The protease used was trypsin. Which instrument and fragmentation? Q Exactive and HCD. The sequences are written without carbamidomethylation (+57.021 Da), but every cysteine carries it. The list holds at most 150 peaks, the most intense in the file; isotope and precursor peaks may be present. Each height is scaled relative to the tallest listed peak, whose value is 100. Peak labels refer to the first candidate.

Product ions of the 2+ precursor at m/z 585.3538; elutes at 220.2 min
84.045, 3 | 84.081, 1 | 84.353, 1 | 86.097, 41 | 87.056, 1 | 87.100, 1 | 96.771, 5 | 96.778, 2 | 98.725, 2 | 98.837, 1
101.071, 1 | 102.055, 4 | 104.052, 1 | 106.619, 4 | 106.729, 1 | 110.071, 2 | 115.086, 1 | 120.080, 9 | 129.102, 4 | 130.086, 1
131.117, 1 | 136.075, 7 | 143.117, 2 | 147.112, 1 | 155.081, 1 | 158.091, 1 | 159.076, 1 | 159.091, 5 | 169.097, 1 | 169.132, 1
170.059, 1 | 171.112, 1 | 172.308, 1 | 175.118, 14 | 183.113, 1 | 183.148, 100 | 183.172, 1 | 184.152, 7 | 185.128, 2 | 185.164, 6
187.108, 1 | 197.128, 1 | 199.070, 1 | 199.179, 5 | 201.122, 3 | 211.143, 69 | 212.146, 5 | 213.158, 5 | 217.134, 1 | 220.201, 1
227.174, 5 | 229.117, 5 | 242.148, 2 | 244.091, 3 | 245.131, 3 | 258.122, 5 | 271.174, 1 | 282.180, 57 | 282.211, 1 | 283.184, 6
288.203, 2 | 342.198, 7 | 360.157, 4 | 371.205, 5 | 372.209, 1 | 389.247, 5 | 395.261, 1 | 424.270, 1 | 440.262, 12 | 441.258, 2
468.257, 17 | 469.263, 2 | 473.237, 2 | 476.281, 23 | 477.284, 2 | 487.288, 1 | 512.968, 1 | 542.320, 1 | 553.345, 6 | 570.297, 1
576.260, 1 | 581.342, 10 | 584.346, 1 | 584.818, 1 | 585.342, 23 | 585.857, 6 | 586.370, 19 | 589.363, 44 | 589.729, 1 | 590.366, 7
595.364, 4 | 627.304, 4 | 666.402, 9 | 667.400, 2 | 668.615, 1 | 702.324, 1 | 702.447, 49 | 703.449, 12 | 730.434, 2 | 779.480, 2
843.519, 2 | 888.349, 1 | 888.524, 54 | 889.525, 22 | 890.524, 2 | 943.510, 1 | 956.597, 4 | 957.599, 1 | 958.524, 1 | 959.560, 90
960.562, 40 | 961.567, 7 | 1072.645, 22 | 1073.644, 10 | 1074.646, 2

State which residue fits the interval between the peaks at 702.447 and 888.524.
They sit 186.077 apart, and that matches tryptophan (W) (residue mass 186.079).

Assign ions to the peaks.
immonium L/I at 86.097 | immonium L/I 13C at 87.100 | y1-NH3 at 158.091 | immonium W at 159.091 | y1 at 175.118 | int(IS-H2O) at 183.113 | a2 at 183.148 | a2 13C at 184.152 | int(LA) at 185.128 | int(LI-CO) at 199.179 | int(IS) at 201.122 | b2 at 211.143 | b2 13C at 212.146 | int(LI) at 227.174 | int(AW) at 258.122 | y2-NH3 at 271.174 | b3 at 282.180 | b3 13C at 283.184 | y2 at 288.203 | int(LAW) at 371.205 | int(LAW) 13C at 372.209 | y3 at 389.247 | a4 at 440.262 | b4 at 468.257 | b4 13C at 469.263 | y4 at 476.281 | y4 13C at 477.284 | a5 at 553.345 | b5 at 581.342 | y5 at 589.363 | y5 13C at 590.366 | y6 at 702.447 | y6 13C at 703.449 | y7 at 888.524 | y7 13C at 889.525 | y7 13C2 at 890.524 | y8 at 959.560 | y8 13C at 960.562 | y8 13C2 at 961.567 | y9 at 1072.645 | y9 13C at 1073.644 | y9 13C2 at 1074.646

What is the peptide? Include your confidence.
PLAWLISTLR - 99%

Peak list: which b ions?
b2, b3, b4 and b5.

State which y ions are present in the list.
y1, y2, y3, y4, y5, y6, y7, y8 and y9.